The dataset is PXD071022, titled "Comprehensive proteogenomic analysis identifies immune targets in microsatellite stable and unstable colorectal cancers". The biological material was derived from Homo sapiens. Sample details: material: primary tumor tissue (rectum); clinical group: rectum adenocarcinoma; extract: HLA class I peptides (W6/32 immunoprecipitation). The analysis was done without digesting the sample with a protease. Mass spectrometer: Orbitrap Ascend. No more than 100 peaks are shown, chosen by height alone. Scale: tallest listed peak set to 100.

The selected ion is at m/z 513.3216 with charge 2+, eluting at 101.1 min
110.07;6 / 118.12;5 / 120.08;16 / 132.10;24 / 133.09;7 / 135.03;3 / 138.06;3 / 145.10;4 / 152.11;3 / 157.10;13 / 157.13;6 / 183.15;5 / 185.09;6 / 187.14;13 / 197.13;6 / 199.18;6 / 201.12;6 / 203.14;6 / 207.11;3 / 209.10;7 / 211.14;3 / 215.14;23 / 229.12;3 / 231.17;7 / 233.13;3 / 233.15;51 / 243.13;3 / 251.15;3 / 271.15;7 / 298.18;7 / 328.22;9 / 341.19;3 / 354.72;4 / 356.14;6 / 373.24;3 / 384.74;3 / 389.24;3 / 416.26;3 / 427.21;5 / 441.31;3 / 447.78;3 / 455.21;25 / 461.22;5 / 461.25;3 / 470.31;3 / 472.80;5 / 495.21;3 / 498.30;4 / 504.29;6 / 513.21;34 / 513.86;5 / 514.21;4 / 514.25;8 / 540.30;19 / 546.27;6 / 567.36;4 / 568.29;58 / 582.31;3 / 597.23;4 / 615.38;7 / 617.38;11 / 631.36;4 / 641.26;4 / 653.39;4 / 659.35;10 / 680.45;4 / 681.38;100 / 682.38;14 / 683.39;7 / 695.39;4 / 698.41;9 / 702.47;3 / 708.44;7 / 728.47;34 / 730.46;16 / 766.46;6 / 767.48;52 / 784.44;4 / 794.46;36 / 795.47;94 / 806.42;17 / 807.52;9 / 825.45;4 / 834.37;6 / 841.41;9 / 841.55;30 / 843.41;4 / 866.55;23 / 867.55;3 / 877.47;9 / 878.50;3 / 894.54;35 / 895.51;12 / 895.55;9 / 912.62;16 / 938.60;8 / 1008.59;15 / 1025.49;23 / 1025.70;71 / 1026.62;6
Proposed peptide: SPILRDLVL (85%); alternatively SPIIVREVI (10%)
More than one peptide fits the precursor and some of the fragments.
Mods: none | Molecular formula: C47H84N12O13 | Bond coverage: 7 of 8 | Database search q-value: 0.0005 | From protein: Plexin-A1 (PLXNA1, Q9UIW2) | Residues the ladder does not order: D6-L7
Matched peaks (first sequence): 132.10 y1 | 231.17 y2 | 615.38 y5 | 728.47 y6 | 841.55 y7 | 938.60 y8 | 185.09 b2 | 298.18 b3 | 567.36 b5 | 795.47 b7 | 894.54 b8 | 447.78 b8^2+ | 389.24 b7-18^2+ | 157.10 a2 | 767.48 a7 | 866.55 a8 | 498.30 int. ILRD | 708.44 int. PILRDL | 867.55 a8 isotope | 895.55 b8 isotope